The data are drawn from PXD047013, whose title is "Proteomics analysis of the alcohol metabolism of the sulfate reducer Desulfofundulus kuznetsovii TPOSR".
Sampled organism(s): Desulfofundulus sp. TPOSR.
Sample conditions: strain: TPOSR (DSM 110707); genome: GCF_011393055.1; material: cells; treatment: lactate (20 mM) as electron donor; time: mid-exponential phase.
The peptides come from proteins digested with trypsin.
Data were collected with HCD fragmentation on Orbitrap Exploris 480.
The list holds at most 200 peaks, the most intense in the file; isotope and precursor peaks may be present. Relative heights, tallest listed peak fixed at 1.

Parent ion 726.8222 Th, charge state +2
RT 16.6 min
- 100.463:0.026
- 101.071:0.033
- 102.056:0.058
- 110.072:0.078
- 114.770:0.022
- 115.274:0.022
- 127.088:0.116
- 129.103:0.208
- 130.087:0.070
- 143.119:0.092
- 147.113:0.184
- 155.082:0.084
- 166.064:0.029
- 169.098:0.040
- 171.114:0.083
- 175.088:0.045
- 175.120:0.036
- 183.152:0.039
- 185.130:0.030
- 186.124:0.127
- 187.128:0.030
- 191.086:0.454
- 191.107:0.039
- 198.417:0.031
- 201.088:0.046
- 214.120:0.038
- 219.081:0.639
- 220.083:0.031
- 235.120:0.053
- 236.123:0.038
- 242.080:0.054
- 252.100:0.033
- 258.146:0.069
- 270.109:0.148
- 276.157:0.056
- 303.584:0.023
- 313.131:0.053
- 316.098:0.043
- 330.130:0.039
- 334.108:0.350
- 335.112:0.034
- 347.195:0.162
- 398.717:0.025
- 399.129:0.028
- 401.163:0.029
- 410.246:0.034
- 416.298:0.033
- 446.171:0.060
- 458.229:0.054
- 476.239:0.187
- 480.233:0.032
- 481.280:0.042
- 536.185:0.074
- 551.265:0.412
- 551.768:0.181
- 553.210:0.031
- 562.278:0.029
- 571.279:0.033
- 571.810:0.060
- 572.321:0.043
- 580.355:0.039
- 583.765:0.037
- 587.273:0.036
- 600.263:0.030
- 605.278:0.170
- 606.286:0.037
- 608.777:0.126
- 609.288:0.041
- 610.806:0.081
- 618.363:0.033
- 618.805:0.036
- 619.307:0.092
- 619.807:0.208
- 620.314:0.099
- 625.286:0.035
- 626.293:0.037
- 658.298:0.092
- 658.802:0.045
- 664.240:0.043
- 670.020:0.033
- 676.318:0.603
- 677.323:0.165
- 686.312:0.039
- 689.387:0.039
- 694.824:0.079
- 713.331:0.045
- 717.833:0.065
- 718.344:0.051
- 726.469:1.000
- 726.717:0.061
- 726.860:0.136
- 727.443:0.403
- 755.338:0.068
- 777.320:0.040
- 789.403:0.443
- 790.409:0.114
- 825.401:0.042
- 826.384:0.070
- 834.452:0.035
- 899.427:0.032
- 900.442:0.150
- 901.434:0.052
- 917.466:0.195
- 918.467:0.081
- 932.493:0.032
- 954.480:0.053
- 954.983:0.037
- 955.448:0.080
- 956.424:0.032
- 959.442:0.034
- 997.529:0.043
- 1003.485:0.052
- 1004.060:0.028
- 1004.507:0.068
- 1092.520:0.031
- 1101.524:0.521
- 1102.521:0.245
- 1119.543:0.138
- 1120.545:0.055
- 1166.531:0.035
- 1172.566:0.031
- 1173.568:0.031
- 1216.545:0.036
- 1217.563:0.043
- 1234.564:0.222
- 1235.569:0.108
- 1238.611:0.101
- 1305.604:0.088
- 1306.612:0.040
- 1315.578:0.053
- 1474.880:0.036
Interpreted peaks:
101.071: immonium Q
102.056: immonium E
129.103: y1-18
130.087: y1-17
147.113: y1
155.082: b2-64
185.130: internal IA
191.086: a2
201.088: internal AE
219.081: b2
220.083: b2+i
258.146: y2-18
270.109: b3-64
276.157: y2
316.098: b3-18
330.130: internal AEE
334.108: b3
335.112: b3+i
347.195: y3
446.171: internal DW[Oxidation]Q
458.229: y4-18
476.239: y4
536.185: b4
551.265: y9-18(2+)
551.768: y9-18(2+)+i
587.273: y5-18
605.278: y5
606.286: y5+i
608.777: y10-18(2+)
664.240: b5
676.318: y6
677.323: y6+i
694.824: parent-64(2+)
713.331: b6-64
777.320: b6
789.403: y7
790.409: y7+i
900.442: y8-17
917.466: y8
918.467: y8+i
1101.524: y9-18
1102.521: y9-18+i
1119.543: y9
1120.545: y9+i
1216.545: y10-18
1234.564: y10
1235.569: y10+i
1305.604: y11
1306.612: y11+i
Proposed peptides:
* M[Oxidation]ADW[Oxidation]QIAEEAEK [0.90]
Mods: oxidation on M1 and oxidation on W4
Formula: C61H93N15O24S
Monoisotopic mass: 1451.6239 Da
Backbone bonds with an ion: 11 of 11
Protein: Formate--tetrahydrofolate ligase (fhs, A0A1M6DXT7)
Position in protein: 8-19